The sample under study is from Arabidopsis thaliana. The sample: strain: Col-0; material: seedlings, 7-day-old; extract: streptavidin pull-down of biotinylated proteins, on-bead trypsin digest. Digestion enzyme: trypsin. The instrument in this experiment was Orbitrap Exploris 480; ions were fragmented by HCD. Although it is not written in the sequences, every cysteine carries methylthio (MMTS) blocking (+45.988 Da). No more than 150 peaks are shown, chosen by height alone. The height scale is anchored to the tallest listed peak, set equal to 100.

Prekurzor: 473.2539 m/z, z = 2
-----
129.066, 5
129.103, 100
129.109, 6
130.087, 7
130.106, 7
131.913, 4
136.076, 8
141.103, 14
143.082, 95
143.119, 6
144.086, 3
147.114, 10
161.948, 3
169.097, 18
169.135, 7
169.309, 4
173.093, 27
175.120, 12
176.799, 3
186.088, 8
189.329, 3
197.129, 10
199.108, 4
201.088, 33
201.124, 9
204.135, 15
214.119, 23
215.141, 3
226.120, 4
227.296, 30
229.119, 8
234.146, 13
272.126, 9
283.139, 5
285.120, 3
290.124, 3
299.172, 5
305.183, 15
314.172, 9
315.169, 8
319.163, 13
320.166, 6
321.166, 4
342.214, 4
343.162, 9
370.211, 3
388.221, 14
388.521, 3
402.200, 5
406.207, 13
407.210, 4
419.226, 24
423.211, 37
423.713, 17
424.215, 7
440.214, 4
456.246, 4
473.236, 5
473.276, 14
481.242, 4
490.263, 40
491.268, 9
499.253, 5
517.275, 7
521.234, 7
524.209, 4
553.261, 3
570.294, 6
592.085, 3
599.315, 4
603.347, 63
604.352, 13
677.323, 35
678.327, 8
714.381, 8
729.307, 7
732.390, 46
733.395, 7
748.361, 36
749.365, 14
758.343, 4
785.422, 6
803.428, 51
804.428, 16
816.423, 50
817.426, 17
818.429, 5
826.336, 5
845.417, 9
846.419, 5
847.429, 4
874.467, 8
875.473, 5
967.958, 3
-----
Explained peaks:
  147.114 y(1) +K
  234.146 y(2) +S
  305.183 y(3) +A
  419.226 y(4) +N
  490.263 y(5) +A
  603.347 y(6) +L
  732.390 y(7) +E
  803.428 y(8) +A
  874.467 y(9) +A
  143.082 b(2) +AA
  214.119 b(3) +A
  343.162 b(4) +E
  456.246 b(5) +L
  129.103 y(1)-H2O
  130.087 y(1)-NH3
  402.200 y(4)-NH3
  714.381 y(7)-H2O
  785.422 y(8)-H2O
  315.169 a(4)
  272.126 internal-AAE
  299.172 internal-LAN
  314.172 internal-AEL
  370.211 internal-LANA
  130.106 y(1)-H2O isotope
  144.086 b(2) isotope
  491.268 y(5) isotope
  604.352 y(6) isotope
  733.395 y(7) isotope
  804.428 y(8) isotope
  875.473 y(9) isotope
Proposed peptide: AAAELANASK
Estimated confidence: 99%
Competing matches: -
Monoisotopic mass: 944.4927 Da | Mass error: +0.6 ppm | Backbone bonds with an ion: 9 of 9 | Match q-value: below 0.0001 | Stretches of unproven order: none